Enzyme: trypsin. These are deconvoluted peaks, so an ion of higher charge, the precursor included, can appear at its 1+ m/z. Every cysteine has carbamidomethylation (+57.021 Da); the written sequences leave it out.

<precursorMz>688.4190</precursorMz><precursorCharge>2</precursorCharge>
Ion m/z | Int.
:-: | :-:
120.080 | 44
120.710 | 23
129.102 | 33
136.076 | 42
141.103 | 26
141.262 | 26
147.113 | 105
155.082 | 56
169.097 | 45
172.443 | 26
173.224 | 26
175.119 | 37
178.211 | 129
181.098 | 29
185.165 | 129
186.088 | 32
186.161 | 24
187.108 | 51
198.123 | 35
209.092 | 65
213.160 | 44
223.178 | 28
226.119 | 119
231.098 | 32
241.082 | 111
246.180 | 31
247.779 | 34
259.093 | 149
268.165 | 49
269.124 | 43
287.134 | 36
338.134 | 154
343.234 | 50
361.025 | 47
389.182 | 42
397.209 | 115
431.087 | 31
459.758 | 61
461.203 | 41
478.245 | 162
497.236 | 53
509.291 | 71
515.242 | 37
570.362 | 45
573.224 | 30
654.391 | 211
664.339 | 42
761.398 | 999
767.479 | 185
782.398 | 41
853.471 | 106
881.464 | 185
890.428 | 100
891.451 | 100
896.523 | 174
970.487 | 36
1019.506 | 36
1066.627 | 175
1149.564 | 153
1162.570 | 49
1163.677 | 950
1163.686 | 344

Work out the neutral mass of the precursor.
M = (m/z − 1.00728) × 2 = 1374.823 Da.

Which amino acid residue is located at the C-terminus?
Lysine (K).

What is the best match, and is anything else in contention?
VLPGLEIGLTHVK [99%]

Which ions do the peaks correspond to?
147.113 → y1 +K
246.180 → y2 +V
654.391 → y6
767.479 → y7 +I
896.523 → y8 +E
1066.627 → y10 +GL
1163.677 → y11 +P
213.160 → b2 +VL
129.102 → y1-H2O
185.165 → a2
268.165 → internal LPG
397.209 → internal PGLE

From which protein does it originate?
peptidylprolyl isomerase (LOC113509019, A0A7E5X637, Trichoplusia ni), residues 158 to 170.

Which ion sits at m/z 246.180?
That's y2 at m/z 246.180, in other words the last 2 residues (VK), charge 1+.

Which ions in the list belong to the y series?
y1, y2, y6, y7, y8, y10 and y11.

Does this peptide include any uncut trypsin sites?
Count: 0.